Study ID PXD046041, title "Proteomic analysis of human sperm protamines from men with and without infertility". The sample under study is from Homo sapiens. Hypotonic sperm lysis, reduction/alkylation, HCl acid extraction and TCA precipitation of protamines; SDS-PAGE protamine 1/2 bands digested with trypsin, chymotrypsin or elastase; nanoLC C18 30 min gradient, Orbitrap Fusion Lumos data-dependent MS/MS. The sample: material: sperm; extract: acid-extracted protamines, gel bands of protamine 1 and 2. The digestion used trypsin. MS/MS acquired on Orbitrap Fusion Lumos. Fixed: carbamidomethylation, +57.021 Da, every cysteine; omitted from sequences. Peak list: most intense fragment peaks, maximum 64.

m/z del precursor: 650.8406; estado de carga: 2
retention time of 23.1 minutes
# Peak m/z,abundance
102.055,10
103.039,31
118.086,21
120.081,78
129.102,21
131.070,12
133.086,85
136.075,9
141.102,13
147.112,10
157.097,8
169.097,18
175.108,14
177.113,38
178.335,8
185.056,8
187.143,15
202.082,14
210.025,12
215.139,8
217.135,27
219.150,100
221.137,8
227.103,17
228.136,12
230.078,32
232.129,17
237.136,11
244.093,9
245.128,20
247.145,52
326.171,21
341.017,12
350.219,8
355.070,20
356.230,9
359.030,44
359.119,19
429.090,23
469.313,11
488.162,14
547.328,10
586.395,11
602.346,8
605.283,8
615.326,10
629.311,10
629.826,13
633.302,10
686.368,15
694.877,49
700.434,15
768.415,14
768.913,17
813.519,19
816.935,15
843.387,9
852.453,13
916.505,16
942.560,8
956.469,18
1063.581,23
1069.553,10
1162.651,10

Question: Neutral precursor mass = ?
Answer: 1299.667 Da, where the mass equals 2 times (m/z − 1.00728).

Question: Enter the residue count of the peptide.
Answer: The peptide has 12 residues.

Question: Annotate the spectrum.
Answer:
| m/z | ion |
|---|---|
| 118.086 | y1 |
| 175.108 | y2 |
| 232.129 | y3 |
| 586.395 | y6 |
| 700.434 | y7 |
| 813.519 | y8 |
| 942.560 | y9 |
| 230.078 | b2 |
| 359.119 | b3 |
| 488.162 | b4 |
| 843.387 | b7 |
| 956.469 | b8 |
| 1069.553 | b9 |
| 157.097 | y2-H2O |
| 202.082 | a2 |
| 102.055 | immonium E |

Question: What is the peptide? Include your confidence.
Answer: NDEELNKLLGGV
Match probability: 99%

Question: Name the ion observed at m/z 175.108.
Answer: Peak at m/z 175.108, assigned y2: the last 2 residues (GV), charge 1+.

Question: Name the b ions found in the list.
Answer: b2, b3, b4, b7, b8 and b9.